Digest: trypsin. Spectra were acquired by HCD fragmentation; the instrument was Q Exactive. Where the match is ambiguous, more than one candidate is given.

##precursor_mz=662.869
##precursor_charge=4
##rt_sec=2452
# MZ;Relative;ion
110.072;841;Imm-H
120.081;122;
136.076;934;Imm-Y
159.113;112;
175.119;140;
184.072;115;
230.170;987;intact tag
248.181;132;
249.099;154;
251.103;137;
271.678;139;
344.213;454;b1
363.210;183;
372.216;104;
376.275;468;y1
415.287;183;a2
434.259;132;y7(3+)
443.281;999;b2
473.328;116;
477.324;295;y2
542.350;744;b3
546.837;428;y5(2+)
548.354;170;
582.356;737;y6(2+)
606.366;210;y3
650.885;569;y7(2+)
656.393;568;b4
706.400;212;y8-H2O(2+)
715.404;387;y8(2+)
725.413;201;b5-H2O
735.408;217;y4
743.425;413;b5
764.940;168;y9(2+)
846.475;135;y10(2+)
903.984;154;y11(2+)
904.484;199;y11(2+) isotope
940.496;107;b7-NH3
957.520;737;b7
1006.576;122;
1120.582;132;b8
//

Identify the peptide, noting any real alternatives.
[TMT6plex]-NVVNSVDYVEHAK[TMT6plex]EETK[TMT6plex] (0.99)

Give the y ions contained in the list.
y1, y2, y3, y4, y5, y6, y7, y8, y9, y10 and y11.

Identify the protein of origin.
Syntaxin-2 (Stx2, Q00262), residues 236 to 252.